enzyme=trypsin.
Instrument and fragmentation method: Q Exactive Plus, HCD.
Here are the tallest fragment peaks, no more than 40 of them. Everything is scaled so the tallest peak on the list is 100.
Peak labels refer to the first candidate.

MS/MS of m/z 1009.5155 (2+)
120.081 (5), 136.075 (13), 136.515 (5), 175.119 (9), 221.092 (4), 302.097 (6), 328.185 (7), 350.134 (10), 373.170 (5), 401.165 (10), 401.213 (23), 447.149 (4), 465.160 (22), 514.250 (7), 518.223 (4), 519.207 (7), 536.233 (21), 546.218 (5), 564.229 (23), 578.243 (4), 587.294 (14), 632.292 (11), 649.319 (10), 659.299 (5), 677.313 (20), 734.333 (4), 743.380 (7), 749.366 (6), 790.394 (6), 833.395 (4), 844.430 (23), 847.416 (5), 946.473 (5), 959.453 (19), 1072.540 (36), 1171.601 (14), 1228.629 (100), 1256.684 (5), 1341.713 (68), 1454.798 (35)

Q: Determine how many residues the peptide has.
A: It contains 18 residues.

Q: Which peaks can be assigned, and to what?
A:
ion	m/z
y1 +R	175.119
y3 +PE	401.213
y4 +W	587.294
y6 +GV	743.380
y7 +T	844.430
y8 +D	959.453
y9 +L	1072.540
y10 +V	1171.601
y11 +G	1228.629
y12 +I	1341.713
y13 +I	1454.798
b2 +YG	221.092
b3 +E	350.134
b4 +D	465.160
b5 +V	564.229
b6 +I	677.313
b7 +I	790.394
b8 +G	847.416
b4-H2O	447.149
b5-H2O	546.218
b6-H2O	659.299
a5	536.233
a6	649.319
int. GED	302.097
int. DVI	328.185
int. DTGV	373.170
int. GEDV	401.165
immonium Y	136.075

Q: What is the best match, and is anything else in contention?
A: YGEDVIIGVLDTGVWPER (confidence 99%)

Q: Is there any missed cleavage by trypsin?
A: Zero.

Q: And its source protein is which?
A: Subtilisin-like protease (Mp_5g07150, A0AAF6BFT9), residues 154 to 171; it is shared, with other genes numbering 1.

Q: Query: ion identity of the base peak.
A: The peak at m/z 1228.629 belongs to y11, i.e. the last 11 residues (GVLDTGVWPER), charge 1+.

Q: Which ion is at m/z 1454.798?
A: m/z 1454.798 = y13; the last 13 residues (IIGVLDTGVWPER), charge 1+.